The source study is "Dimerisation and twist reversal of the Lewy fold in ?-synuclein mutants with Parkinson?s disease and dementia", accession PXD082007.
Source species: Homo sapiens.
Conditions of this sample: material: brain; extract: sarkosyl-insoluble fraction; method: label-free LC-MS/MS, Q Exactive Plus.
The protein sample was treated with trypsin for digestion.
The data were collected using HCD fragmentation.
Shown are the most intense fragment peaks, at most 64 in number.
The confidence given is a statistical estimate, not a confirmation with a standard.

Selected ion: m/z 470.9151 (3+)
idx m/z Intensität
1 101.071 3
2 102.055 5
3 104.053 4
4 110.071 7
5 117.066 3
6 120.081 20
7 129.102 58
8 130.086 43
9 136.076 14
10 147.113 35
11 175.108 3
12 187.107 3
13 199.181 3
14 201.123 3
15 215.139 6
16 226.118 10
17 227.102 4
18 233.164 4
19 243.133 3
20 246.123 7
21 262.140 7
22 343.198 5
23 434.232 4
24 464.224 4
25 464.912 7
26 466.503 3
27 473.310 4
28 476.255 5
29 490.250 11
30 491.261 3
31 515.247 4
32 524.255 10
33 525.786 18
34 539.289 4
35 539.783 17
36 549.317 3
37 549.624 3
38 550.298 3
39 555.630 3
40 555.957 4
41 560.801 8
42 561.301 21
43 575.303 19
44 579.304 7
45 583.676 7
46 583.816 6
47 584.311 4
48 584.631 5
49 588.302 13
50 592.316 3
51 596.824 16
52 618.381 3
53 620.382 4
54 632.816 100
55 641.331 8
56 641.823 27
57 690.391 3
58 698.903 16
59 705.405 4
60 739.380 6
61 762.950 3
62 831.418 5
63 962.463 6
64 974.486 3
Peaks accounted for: 147.113 = y1 +K, 262.140 = y2 +D, 491.261 = y8 2+, 343.198 = b5 2+, 490.250 = b7 2+ +YM, 539.783 = b8 2+ +V, 575.303 = b9 2+ +A, 632.816 = b10 2+ +D, 129.102 = y1-H2O, 130.086 = y1-NH3, 560.801 = y9-NH3 2+, 831.418 = b6-NH3, 962.463 = b7-NH3, 246.123 = a2, 464.912 = p-H2O 3+, 104.053 = immonium M, 136.076 = immonium Y
Top candidate: SWRVRYMVADK
Posterior probability: 0.99
Calculated monoisotopic mass: 1409.7238 Da | Matched intensity: 53% | From protein: Serine/threonine-protein phosphatase 2A 65 kDa regulatory subunit A alpha isoform (PPP2R1A, P30153) | Measured neutral mass: 1409.723 Da